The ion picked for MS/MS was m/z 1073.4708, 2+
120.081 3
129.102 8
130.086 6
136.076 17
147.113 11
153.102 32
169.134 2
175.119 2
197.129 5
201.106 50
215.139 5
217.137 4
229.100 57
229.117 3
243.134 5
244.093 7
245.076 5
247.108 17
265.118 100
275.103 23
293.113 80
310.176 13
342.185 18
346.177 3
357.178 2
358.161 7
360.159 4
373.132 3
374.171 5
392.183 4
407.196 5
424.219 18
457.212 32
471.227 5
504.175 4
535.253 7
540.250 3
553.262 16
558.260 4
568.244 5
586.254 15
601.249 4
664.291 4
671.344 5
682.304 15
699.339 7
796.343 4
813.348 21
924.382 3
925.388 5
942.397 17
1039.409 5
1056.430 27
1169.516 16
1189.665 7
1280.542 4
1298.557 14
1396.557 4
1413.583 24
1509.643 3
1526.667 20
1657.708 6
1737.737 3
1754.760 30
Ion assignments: {"129.102": "y1-H2O", "130.086": "y1-NH3", "136.076": "imm(Y)", "147.113": "y1", "169.134": "internal VP-CO", "197.129": "internal VP", "201.106": "internal PM-CO", "215.139": "internal EL-CO", "229.100": "internal PM", "229.117": "internal LD", "243.134": "internal EL", "244.093": "internal NE", "245.076": "internal DE", "265.118": "a2", "275.103": "b2-H2O", "293.113": "b2", "310.176": "y2", "342.185": "internal PML", "357.178": "internal ELN", "358.161": "internal LDE", "360.159": "internal MLD", "373.132": "internal EEN", "374.171": "b3-H2O", "392.183": "b3", "407.196": "y3-NH3", "424.219": "y3", "457.212": "internal PMLD", "471.227": "b4-H2O", "504.175": "internal NEME", "535.253": "y4-H2O", "553.262": "y4", "586.254": "internal PMLDE", "664.291": "y5-H2O", "682.304": "y5", "699.339": "internal PMLDEL", "813.348": "y6", "924.382": "y7-H2O", "1039.409": "y8-NH3", "1056.430": "y8", "1169.516": "y9", "1280.542": "y10-H2O", "1298.557": "y10", "1396.557": "y11-NH3", "1413.583": "y11", "1509.643": "y12-NH3", "1526.667": "y12", "1657.708": "y13", "1737.737": "y14-NH3", "1754.760": "y14"}
Call: EYVPMLDELNEMEENYK, probability 0.99
Bond coverage: 14 of 16

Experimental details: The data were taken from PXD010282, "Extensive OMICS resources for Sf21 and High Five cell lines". The study covers Spodoptera frugiperda and Trichoplusia ni. Recorded for this sample: strain: Sf21; material: cells; extract: tryptic peptides, high pH reversed-phase prefractionated; method: MaxQuant Andromeda peak list, HCD FTMS. Proteolytic enzyme: trypsin. These are deconvoluted peaks, so an ion of higher charge, the precursor included, can appear at its 1+ m/z.